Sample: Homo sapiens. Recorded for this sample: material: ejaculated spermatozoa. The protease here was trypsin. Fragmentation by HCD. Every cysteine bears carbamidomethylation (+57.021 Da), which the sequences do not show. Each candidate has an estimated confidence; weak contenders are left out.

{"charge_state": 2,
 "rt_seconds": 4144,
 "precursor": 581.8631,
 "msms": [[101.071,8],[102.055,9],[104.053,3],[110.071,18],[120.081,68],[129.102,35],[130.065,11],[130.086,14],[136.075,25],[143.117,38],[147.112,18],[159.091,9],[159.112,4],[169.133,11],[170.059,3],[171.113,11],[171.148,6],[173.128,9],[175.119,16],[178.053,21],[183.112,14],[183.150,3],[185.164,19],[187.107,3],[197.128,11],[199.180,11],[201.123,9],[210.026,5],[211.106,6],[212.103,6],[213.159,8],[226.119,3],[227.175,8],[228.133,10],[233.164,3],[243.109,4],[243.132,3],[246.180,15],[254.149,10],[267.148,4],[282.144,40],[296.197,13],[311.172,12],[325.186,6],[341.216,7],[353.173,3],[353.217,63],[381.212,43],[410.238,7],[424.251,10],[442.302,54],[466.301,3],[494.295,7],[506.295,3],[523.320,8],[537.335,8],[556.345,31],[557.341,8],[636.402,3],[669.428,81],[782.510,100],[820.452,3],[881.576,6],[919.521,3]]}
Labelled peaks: 147.112: y1 +K; 246.180: y2 +V; 442.302: y4 +PV; 556.345: y5 +N; 669.428: y6 +L; 782.510: y7 +I; 881.576: y8 +V; 211.106: b2 +[Gln->pyro-Glu]-QV; 282.144: b3 +A; 381.212: b4 +V; 494.295: b5 +I; 129.102: y1-H2O; 130.086: y1-NH3; 183.112: a2; 254.149: a3; 353.217: a4; 466.301: a5; 143.117: VA-CO internal; 169.133: PV-CO internal; 171.113: VA internal; 185.164: VI-CO internal; 197.128: PV internal; 199.180: IL-CO internal; 212.103: NP internal; 213.159: VI internal; 227.175: IL internal; 228.133: LN internal; 296.197: PVV internal; 311.172: NPV internal; 325.186: LNP internal; 341.216: ILN internal; 410.238: NPVV internal; 424.251: LNPV internal; 101.071: Q immonium
Interpretation: [Gln->pyro-Glu]-QVAVILNPVVK, probability 0.99
Mods: cyclisation to pyroglutamate on the N-terminus
Chemical formula: C55H95N13O14
Calculated mass: 1161.7121 Da
Error: -0.4 ppm
Cleavages seen: 8 of 10
Precursor neutral mass: 1161.712 Da